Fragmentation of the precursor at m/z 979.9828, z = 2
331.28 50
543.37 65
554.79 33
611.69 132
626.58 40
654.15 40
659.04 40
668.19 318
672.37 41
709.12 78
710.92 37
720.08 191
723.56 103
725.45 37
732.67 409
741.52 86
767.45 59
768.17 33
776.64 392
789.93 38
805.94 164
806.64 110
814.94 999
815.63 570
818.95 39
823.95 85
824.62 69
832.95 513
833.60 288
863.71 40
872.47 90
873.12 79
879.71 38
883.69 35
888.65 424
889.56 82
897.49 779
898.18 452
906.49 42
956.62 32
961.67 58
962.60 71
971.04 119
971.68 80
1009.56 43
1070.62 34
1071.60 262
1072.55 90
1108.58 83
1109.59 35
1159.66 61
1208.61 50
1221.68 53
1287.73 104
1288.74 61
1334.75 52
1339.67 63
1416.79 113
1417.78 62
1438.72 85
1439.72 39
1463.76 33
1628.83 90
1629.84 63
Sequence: SKDPN(+0.98)EKRDHMVLLEF
Posterior probability: 98%
Other contenders: none
Formula: C85H135N23O28S
Explained intensity: 59%
Bonds covered: 13 of 15
Source protein: Green fluorescent protein (GFP, P42212)
Residues: 208-223
Taxon: Aequorea victoria
Neutral mass: 1957.951 Da
Assigned peaks: 331.28 b3+ | 543.37 b5+ | 672.37 b6+ | 709.12 y11++ | 720.08 b12++ | 776.64 b13++ | 805.94 y13-H2O++ | 814.94 y13++ | 823.95 b14-H2O++ | 832.95 b14++ | 872.47 y14++ | 888.65 y7+ | 889.56 y7+ isotope | 897.49 b15++ | 956.62 b8+ | 971.04 parent-H2O++ | 1071.60 b9+ | 1072.55 b9+ isotope | 1159.66 y9+ | 1208.61 b10+ | 1287.73 y10+ | 1288.74 y10+ isotope | 1339.67 b11+ | 1416.79 y11+ | 1417.78 y11+ isotope | 1438.72 b12+ | 1439.72 b12+ isotope | 1628.83 y13+ | 1629.84 y13+ isotope

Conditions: Material from Homo sapiens was analysed. Sample conditions: strain: MCF-10A; material: cells, GFP-CELF1 immunoprecipitate gel band; genotype: overexpression of GFP-tagged wild-type CELF1; extract: chymotrypsin digest. Protease used: chymotrypsin. Run on Orbitrap Fusion Lumos, fragmented with CID. Expect fragment mass errors of up to 0.5 m/z.